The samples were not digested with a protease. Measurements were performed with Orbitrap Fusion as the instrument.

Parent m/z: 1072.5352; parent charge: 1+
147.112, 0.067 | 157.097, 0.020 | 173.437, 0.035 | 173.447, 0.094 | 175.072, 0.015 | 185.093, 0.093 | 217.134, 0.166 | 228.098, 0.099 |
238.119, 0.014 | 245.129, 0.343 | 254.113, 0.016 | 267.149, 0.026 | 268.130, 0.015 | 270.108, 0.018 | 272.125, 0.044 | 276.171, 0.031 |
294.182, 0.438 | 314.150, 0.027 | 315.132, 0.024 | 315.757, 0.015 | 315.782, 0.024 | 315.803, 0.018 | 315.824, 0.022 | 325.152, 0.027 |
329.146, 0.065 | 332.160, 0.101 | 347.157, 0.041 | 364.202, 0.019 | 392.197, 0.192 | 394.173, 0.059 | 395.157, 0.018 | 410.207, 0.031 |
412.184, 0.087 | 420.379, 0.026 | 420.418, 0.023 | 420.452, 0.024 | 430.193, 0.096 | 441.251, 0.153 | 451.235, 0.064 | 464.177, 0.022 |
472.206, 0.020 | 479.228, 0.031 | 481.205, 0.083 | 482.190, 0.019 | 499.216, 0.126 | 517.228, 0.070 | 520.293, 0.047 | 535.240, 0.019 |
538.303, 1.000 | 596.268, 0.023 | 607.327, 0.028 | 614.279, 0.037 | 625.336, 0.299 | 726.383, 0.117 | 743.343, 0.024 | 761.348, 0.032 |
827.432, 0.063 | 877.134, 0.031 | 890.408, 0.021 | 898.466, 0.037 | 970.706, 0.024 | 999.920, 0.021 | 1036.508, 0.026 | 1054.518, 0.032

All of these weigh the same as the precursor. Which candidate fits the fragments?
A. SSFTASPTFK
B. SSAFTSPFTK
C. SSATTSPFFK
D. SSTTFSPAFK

The answer is SSATTSPFFK, option C. Matching b and y ions: 4 for A, 4 for B, 11 for C and 4 for D.

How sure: firm, 99%
Assignments:
| m/z | ion |
|---|---|
| 147.112 | y1 |
| 294.182 | y2 |
| 441.251 | y3 |
| 538.303 | y4 |
| 625.336 | y5 |
| 726.383 | y6 |
| 827.432 | y7 |
| 898.466 | y8 |
| 175.072 | b2 |
| 347.157 | b4 |
| 535.240 | b6 |
| 276.171 | y2-H2O |
| 520.293 | y4-H2O |
| 607.327 | y5-H2O |
| 430.193 | b5-H2O |
| 517.228 | b6-H2O |
| 614.279 | b7-H2O |
| 761.348 | b8-H2O |
| 1054.518 | precursor-H2O |
| 157.097 | int SP-CO |
| 185.093 | int SP |
| 217.134 | int PF-CO |
| 245.129 | int PF |
| 314.150 | int SPF-H2O |
| 332.160 | int SPF |
| 392.197 | int PFF |
| 479.228 | int SPFF |